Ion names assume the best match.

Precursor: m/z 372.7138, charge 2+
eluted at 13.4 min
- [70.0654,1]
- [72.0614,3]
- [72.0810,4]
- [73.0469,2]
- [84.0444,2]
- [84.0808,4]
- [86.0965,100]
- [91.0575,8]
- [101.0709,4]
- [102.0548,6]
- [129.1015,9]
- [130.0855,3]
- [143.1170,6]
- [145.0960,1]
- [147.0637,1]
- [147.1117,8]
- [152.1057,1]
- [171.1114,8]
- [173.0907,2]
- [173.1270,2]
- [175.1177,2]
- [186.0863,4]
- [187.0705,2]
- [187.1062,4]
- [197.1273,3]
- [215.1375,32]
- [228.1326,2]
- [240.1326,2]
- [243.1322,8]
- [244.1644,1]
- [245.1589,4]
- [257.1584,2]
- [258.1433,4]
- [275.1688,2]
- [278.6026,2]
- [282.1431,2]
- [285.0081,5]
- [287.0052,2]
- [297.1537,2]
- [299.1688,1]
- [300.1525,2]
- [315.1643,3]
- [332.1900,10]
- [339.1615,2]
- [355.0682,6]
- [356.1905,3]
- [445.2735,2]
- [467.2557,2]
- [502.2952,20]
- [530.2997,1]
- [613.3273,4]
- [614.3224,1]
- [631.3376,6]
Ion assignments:
147.11 → y1
275.17 → y2
332.19 → y3
445.27 → y4
502.30 → y5
631.34 → y6
243.13 → b2
300.15 → b3
129.10 → y1-H2O
130.09 → y1-NH3
257.16 → y2-H2O
258.14 → y2-NH3
315.16 → y3-NH3
613.33 → y6-H2O
282.14 → b3-H2O
215.14 → a2
143.12 → internal GL-CO
171.11 → internal GL
186.09 → internal GQ
187.07 → internal EG
228.13 → internal GLG
299.17 → internal LGQ
356.19 → internal GLGQ
84.04 → Imm-E-H2O
84.08 → Imm-K-NH3
86.10 → Imm-L/I
101.07 → Imm-Q
102.05 → Imm-E
Peptide call: LEGLGQK [very strong]
Mods: none
Chemical formula: C32H57N9O11
Calculated monoisotopic mass: 743.4178 Da
Error: -6.3 ppm
Explained intensity: 80%
Cleavages seen: 6 of 6
Order not fixed by the main ion series: none

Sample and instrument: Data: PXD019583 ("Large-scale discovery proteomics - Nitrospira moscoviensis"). The sample analysed here came from Nitrospira moscoviensis. Proteolysis: trypsin. The mass spectrometer used for acquisition was Q Exactive.